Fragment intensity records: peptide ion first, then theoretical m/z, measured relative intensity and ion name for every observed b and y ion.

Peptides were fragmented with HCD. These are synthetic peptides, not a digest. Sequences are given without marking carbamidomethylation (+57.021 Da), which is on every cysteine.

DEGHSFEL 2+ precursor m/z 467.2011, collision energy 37
132.102:100 (y1)
245.077:10 (b2)
439.157:41 (b4)
526.189:42 (b5)
673.258:16 (b6)
802.300:9 (b7)

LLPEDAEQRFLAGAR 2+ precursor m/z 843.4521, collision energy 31
175.119:17 (y1)
227.175:5 (b2)
246.156:1 (y2)
303.178:5 (y3)
374.215:5 (y4)
459.767:21 (y8(2+))
487.299:1 (y5)
524.288:1 (y9(2+))
559.807:100 (y10(2+))
617.320:22 (y11(2+))
634.367:7 (y6)
730.368:62 (y13(2+))
768.377:1 (b7)
786.910:6 (y14(2+))
918.527:4 (y8)
1052.537:2 (b9)
1312.690:1 (b11)
1383.727:3 (b12)
1459.729:2 (y13)
1511.785:7 (b14)

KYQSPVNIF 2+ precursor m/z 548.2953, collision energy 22
166.086:41 (y1)
279.170:16 (y2)
292.166:1 (b2)
302.658:2 (b5(2+))
352.192:4 (b6(2+))
393.213:4 (y3)
409.214:32 (b7(2+))
420.224:13 (b3)
465.756:35 (b8(2+))
507.256:9 (b4)
589.334:6 (y5)
604.309:1 (b5)
676.366:7 (y6)
703.377:20 (b6)
817.420:100 (b7)
930.504:52 (b8)

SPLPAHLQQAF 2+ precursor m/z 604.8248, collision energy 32
166.086:91 (y1)
185.092:100 (b2)
237.123:29 (y2)
298.176:39 (b3)
365.182:9 (y3)
395.229:4 (b4)
422.737:13 (b8(2+))
466.266:4 (b5)
486.767:26 (b9(2+))
493.241:4 (y4)
522.285:6 (b10(2+))
603.325:13 (b6)
606.325:4 (y5)
716.409:22 (b7)
743.383:16 (y6)
814.421:5 (y7)
844.468:43 (b8)
911.473:81 (y8)
972.526:23 (b9)
1024.557:14 (y9)
1043.563:10 (b10)

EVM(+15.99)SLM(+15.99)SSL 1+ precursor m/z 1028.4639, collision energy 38
219.134:17 (y2)
229.118:55 (b2)
376.154:100 (b3)
453.201:10 (y4)
463.186:41 (b4)

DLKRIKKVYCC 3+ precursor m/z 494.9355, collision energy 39
179.048:100 (y1)
229.118:4 (b2)
257.161:1 (b4(2+))
339.079:25 (y2)
377.750:2 (b6(2+))
441.798:9 (b7(2+))
491.332:14 (b8(2+))
502.142:3 (y3)
513.314:13 (b4)
572.864:11 (b9(2+))
626.398:3 (b5)
627.844:16 (y9(2+))
652.879:5 (b10(2+))
684.386:2 (y10(2+))
729.306:3 (y5)
754.493:10 (b6)
882.588:6 (b7)
970.485:1 (y7)
981.657:3 (b8)

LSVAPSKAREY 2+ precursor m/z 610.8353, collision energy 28
182.081:1 (y1)
201.123:15 (b2)
300.192:19 (b3)
333.682:1 (y5(2+))
371.229:14 (b4)
377.198:1 (y6(2+))
425.725:44 (y7(2+))
455.777:2 (b9(2+))
461.243:40 (y8(2+))
467.225:2 (y3)
468.282:1 (b5)
510.777:22 (y9(2+))
520.298:4 (b10(2+))
538.262:5 (y4)
554.293:31 (y10(2+))
555.314:1 (b6)
666.357:3 (y5)
683.409:1 (b7)
753.389:7 (y6)
850.442:100 (y7)
910.547:1 (b9)
921.479:25 (y8)
1020.547:7 (y9)
1107.579:3 (y10)

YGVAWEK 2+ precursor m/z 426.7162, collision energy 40
147.113:70 (y1)
221.092:77 (b2)
276.155:100 (y2)
320.160:9 (b3)
462.235:79 (y3)
533.272:74 (y4)
632.340:12 (y5)
689.362:43 (y6)

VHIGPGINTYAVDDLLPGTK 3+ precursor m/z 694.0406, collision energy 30
147.113:23 (y1)
237.135:19 (b2)
350.219:9 (b3)
394.724:8 (b8(2+))
402.235:100 (y4)
445.248:18 (b9(2+))
515.319:13 (y5)
561.314:10 (b6)
674.398:21 (b7)
743.430:14 (y7)
788.441:14 (b8)
858.457:64 (y8)
889.489:26 (b9)
957.525:46 (y9)
1028.562:43 (y10)
1123.589:18 (b11)
1191.626:11 (y11)

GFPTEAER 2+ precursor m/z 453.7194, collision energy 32
175.119:13 (y1)
205.097:8 (b2)
303.148:1 (y5(2+))
304.162:2 (y2)
351.674:100 (y6(2+))
375.199:21 (y3)
504.241:47 (y4)
605.289:98 (y5)
702.342:98 (y6)

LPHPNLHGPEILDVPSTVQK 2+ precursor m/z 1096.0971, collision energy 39
147.113:19 (y1)
211.144:11 (b2)
275.171:45 (y2)
348.203:88 (b3)
374.240:29 (y3)
475.287:21 (y4)
546.783:51 (b10(2+))
559.299:17 (b5)
562.320:13 (y5)
603.325:41 (b11(2+))
659.372:100 (y6)
659.867:7 (b12(2+))
672.383:15 (b6)
717.380:82 (b13(2+))
758.441:26 (y7)
766.915:8 (b14(2+))
809.442:35 (b7)
866.463:22 (b8)
1092.558:18 (b10)
1205.643:28 (b11)
1318.727:9 (b12)
1382.753:7 (y13)
1433.754:48 (b13)
1532.822:12 (b14)

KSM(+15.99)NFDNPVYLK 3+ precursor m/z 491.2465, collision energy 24
147.113:20 (y1)
260.197:8 (y2)
310.194:68 (y5(2+))
312.644:6 (b5(2+))
363.170:10 (b3)
367.216:9 (y6(2+))
370.158:13 (b6(2+))
423.260:38 (y3)
427.179:6 (b7(2+))
477.213:33 (b4)
522.329:28 (y4)
619.381:100 (y5)
624.281:17 (b5)
733.424:30 (y6)
739.308:43 (b6)
848.451:14 (y7)
853.351:38 (b7)

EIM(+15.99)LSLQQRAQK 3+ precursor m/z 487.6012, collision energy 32
147.113:18 (y1)
243.134:5 (b2)
275.171:3 (y2)
315.688:3 (y5(2+))
346.208:3 (y3)
379.717:14 (y6(2+))
390.169:4 (b3)
436.259:29 (y7(2+))
479.775:100 (y8(2+))
502.310:7 (y4)
536.317:72 (y9(2+))
609.835:33 (y10(2+))
630.368:24 (y5)
666.377:1 (y11(2+))
758.427:27 (y6)
871.511:12 (y7)
958.543:21 (y8)
1071.627:2 (y9)

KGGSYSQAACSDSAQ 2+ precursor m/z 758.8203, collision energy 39
147.076:100 (y1)
186.124:1 (b2)
218.114:30 (y2)
243.145:3 (b3)
305.146:4 (y3)
330.177:5 (b4)
354.669:3 (b7(2+))
390.188:8 (b8(2+))
425.706:3 (b9(2+))
493.241:10 (b5)
505.722:1 (b10(2+))
507.205:1 (y5)
580.273:7 (b6)
708.331:19 (b7)
779.368:23 (b8)
850.405:31 (b9)
1010.436:8 (b10)
1097.468:2 (b11)
1212.495:4 (b12)
1299.527:2 (b13)
1370.564:1 (b14)